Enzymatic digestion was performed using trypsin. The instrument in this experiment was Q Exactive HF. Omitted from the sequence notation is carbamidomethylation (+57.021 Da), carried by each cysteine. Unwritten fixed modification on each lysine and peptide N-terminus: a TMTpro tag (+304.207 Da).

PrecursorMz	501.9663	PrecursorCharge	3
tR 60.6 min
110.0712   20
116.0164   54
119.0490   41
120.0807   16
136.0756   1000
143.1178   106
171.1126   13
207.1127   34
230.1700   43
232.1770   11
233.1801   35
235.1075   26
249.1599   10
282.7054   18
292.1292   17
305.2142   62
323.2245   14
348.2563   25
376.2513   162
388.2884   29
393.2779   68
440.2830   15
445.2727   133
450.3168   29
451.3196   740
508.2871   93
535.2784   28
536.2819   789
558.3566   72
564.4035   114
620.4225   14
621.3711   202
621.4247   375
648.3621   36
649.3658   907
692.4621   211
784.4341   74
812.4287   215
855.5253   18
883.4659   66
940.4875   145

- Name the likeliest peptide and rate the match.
    ACLYAGIK - 99%

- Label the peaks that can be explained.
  {"imm(Y)": 136.0756, "GI-CO internal": 143.1178, "GI internal": 171.1126, "YA-CO internal": 207.1127, "YA internal": 235.1075, "y2++": 282.7054, "YAG internal": 292.1292, "tag ion": 305.2142, "a1+": 348.2563, "b1+": 376.2513, "y1+": 451.3196, "a2+": 508.2871, "b2+": 536.2819, "y2+": 564.4035, "a3+": 621.3711, "y3+": 621.4247, "b3+": 649.3658, "y4+": 692.4621, "a4+": 784.4341, "b4+": 812.4287, "y5+": 855.5253, "b5+": 883.4659, "b6+": 940.4875}

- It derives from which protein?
  Glutamine synthetase (Glul, P09606), residues 182 to 189.

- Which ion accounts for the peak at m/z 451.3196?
  The peak at m/z 451.3196 is assigned to y1+, which represents the last residue (K), charge 1+.